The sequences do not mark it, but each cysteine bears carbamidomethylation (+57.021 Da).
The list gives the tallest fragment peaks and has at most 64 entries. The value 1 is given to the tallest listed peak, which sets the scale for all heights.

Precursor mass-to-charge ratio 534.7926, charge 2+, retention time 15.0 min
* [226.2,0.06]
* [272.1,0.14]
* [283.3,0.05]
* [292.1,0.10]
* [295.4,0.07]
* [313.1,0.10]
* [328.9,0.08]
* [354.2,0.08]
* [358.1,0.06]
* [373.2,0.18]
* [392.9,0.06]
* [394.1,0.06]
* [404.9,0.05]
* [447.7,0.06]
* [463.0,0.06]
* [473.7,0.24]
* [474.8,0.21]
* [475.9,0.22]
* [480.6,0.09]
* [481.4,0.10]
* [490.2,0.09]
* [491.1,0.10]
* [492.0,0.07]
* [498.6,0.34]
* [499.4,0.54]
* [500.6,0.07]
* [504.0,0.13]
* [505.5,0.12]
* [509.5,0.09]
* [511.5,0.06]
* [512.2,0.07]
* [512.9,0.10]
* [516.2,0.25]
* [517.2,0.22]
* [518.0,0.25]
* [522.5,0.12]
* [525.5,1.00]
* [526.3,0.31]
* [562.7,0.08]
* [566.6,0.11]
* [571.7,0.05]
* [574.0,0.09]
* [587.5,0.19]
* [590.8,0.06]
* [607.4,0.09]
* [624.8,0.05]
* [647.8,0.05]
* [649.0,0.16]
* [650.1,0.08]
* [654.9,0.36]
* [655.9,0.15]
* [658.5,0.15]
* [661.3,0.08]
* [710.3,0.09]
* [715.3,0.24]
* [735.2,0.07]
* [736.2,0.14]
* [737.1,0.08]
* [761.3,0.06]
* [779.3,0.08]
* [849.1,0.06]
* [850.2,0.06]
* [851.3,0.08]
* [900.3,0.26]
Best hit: APGQGALTTPR
Estimated probability: 99%
Could also be: none in contention
Modifications: none; Elemental formula: C45H77N15O15; Calculated mass: 1067.5724 Da; Mass error: -1.6 ppm; Matched intensity: 33%; Backbone bonds with an ion: 8 of 10; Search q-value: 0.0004; Measured neutral mass: 1067.571 Da; Order not shown by the fragments: L7-T8, P10-R11
Ions assigned:
mz,ion
226.2,b3+
272.1,y2+
354.2,b4+
373.2,y3+
394.1,b5-NH3+
499.4,y10++
525.5,precursor-H2O++
587.5,y5+
658.5,y6+
715.3,y7+
779.3,b9-H2O+
900.3,y9+

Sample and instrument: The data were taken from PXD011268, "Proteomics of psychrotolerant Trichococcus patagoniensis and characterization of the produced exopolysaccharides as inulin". Sample organism: Trichococcus patagoniensis. Proteins were cut into peptides with trypsin. Spectra from LTQ Orbitrap, fragmentation method CID. The fragment scans are low resolution (about ±0.5 m/z).